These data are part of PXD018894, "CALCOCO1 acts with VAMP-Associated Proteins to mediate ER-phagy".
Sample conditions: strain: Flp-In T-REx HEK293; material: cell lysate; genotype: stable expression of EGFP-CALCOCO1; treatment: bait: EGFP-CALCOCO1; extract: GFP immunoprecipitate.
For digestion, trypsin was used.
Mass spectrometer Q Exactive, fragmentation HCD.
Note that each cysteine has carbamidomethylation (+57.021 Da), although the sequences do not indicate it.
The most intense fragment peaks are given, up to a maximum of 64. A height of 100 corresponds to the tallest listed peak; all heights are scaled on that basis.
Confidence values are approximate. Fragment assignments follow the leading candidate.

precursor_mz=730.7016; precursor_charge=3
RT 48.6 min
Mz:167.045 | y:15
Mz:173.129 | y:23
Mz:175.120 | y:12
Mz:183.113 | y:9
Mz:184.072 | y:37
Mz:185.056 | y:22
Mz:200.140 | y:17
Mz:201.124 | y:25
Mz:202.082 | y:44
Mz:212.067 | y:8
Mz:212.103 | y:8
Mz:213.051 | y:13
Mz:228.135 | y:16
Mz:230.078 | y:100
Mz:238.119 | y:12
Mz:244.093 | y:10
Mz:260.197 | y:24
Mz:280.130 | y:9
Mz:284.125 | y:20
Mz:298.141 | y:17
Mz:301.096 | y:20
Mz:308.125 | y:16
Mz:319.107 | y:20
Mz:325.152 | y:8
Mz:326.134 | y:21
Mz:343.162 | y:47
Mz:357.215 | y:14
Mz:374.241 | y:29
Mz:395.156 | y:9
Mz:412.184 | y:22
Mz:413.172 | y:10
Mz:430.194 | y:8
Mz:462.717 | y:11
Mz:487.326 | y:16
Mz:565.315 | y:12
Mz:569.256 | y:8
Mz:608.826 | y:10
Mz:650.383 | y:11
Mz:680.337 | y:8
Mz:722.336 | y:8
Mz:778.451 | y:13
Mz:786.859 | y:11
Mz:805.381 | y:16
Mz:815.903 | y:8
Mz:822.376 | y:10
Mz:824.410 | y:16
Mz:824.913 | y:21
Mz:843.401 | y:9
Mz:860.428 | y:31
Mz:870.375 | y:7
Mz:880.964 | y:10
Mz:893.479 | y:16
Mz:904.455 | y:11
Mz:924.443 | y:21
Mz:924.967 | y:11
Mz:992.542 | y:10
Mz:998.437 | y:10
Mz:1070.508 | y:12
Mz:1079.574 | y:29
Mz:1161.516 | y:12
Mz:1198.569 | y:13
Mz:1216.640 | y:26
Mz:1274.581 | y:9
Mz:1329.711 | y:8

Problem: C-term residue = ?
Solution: Residue: lysine (K).

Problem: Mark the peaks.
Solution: {"internal LS-28": 173.129, "internal LS-18": 183.113, "internal LN-28": 200.140, "internal LS": 201.124, "a2": 202.082, "b2-18": 212.067, "b2-17": 213.051, "internal LN": 228.135, "b2": 230.078, "internal DQ": 244.093, "y2": 260.197, "internal CGT-18": 301.096, "internal CGT": 319.107, "b3-18": 325.152, "b3-17": 326.134, "b3": 343.162, "y3-17": 357.215, "y3": 374.241, "b4-18": 412.184, "b4-17": 413.172, "b4": 430.194, "y4": 487.326, "y10^2+": 608.826, "y5": 650.383, "y6": 778.451, "y14-17^2+": 815.903, "y14^2+": 824.410, "y14^2+ isotope": 824.913, "y15^2+": 880.964, "y7": 893.479, "y8": 992.542, "y9": 1079.574, "b11": 1198.569, "y10": 1216.640, "y11": 1329.711}

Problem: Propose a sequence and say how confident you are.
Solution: NDLSICGTLHSVDQYLNIK
P(correct): 0.99

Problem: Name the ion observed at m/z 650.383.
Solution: The m/z 650.383 peak is y5, meaning the last 5 residues (YLNIK), charge 1+.

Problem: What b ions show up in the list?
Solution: b2, b3, b4 and b11.